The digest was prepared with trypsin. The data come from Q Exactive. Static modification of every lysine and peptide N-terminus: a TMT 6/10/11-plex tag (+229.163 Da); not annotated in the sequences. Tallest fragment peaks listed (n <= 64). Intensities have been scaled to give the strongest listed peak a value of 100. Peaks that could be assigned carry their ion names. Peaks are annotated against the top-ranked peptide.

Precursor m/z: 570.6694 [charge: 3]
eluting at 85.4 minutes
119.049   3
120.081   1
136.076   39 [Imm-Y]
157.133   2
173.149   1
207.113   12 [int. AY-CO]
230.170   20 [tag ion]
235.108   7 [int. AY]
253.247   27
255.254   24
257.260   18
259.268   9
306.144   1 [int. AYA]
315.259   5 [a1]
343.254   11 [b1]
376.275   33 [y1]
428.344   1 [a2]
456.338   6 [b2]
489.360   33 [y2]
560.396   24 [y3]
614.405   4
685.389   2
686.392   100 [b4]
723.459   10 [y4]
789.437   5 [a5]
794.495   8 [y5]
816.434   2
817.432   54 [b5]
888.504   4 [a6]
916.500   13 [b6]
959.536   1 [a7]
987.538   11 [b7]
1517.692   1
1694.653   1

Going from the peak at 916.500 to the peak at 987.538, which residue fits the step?
Gap: 71.038 | Match: alanine (A) | Residue mass: 71.037

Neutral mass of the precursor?
With 1.00728 as the proton mass, (m/z − 1.00728) × 3 = 1708.986 Da.

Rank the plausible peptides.
LIDDMVAYALK
Conf.: confident

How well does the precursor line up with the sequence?
Theoretical m/z = 570.6686, thus error = +1.4 ppm.

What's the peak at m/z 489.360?
m/z 489.360 represents y2, namely the last 2 residues (LK), charge 1+.

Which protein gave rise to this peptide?
Isocitrate dehydrogenase [NADP] (KIW84_011413, A0A9D5BEU8, Pisum sativum), residues 323 to 333; the same sequence is also encoded elsewhere (other genes: 2).

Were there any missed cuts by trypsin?
Count: 0.